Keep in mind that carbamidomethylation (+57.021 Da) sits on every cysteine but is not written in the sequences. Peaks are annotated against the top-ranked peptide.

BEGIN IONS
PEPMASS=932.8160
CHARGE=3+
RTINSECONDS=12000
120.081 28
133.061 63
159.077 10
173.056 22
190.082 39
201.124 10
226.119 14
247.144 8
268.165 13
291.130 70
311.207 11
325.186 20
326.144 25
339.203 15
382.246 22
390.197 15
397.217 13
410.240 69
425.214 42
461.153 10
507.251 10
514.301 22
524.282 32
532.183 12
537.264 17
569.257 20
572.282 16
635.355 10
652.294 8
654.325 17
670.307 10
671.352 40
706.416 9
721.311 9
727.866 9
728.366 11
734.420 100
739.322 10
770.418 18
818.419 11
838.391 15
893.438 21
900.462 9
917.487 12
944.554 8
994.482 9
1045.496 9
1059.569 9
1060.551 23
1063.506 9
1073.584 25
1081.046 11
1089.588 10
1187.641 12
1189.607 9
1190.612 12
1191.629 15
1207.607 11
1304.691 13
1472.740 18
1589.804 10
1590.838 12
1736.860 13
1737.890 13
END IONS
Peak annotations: 133.061 is y(1) +N | 190.082 is y(2) +G | 291.130 is y(3) +T | 390.197 is y(4) +V | 537.264 is y(5) +F | 1060.551 is y(10) | 1207.607 is y(11) +F | 268.165 is b(3) +GPI | 339.203 is b(4) +A | 410.240 is b(5) +A | 635.355 is b(7) +PQ | 734.420 is b(8) +V | 944.554 is b(10) +PL | 1059.569 is b(11) +D | 1187.641 is b(13) +GA | 1589.804 is b(17) | 173.056 is y(2)-NH3 | 1189.607 is y(11)-H2O | 1472.740 is b(16)-H2O | 311.207 is a(4) | 382.246 is a(5) | 159.077 is int TG | 201.124 is int VT | 226.119 is int PQ | 247.144 is int VF | 325.186 is int PQV | 326.144 is int PNN | 425.214 is int PNNV | 524.282 is int PNNVV | 569.257 is int PLDGAD | 671.352 is int PNNVVF | 120.081 is imm. F | 1190.612 is y(11)-H2O 13C
Matches:
- GPIAAPQVPLDGADTSVFPNNVVFVTGN, 0.99
Modified residues: none
Molecular formula: C126H194N32O40
Monoisotopic mass: 2795.4130 Da
Precursor error: +4.7 ppm
Matched intensity: 68%
Protein match: 7SK snRNA methylphosphate capping enzyme (MEPCE, Q7L2J0)
Protein positions: 532-559
Organism: Homo sapiens
Residues whose order the peaks leave open: G1-I3, P6-Q7, P9-L10, G12-A13, D14-V17, P19-V23

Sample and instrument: The sample analysed here came from Homo sapiens. Experimental condition: material: prostate tissue, FFPE radical prostatectomy; extract: whole cell protein extract, FASP digest; method: super-SILAC spike-in, SAX fractionation, Q Exactive. The fragments were produced by HCD.